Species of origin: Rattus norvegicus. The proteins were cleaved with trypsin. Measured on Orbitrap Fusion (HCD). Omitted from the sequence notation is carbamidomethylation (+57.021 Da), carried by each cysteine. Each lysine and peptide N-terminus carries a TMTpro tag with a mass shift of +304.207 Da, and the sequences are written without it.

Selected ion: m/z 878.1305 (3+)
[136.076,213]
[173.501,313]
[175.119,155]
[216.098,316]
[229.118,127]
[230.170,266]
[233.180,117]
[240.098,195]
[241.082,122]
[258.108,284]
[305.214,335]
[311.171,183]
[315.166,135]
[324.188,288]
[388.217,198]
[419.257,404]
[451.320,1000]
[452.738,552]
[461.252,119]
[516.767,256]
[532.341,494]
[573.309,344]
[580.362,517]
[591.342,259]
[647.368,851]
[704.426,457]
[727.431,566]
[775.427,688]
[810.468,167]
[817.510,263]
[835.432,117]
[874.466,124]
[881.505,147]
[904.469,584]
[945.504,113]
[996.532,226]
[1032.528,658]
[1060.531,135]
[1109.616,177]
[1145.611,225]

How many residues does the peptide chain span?
17 amino acid residues.

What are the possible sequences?
NLDQEQLSQVLDAM[Oxidation]FEK
Probability correct: 99%

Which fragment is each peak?
451.320 → y1
647.368 → b3
775.427 → b4
1032.528 → b6
904.469 → b5
727.431 → y3
580.362 → y2
532.341 → b2
419.257 → b1
305.214 → whole tag
216.098 → internal-SQ
258.108 → internal-QE
996.532 → y6-CH4SO
1145.611 → b7
240.098 → internal-QE-H2O
1109.616 → y7-CH4SO
810.468 → y4-CH4SO
881.505 → y5-CH4SO
315.166 → internal-SQV
1060.531 → y6
229.118 → internal-LD
874.466 → y4
945.504 → y5

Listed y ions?
y1, y2, y3, y4, y5 and y6.

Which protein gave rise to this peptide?
cAMP-dependent protein kinase type II-alpha regulatory subunit (Prkar2a, P12368), residues 139 to 155.

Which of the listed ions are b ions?
b1, b2, b3, b4, b5, b6 and b7.

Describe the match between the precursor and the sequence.
With a calculated m/z of 878.1310, the error comes to -0.5 ppm.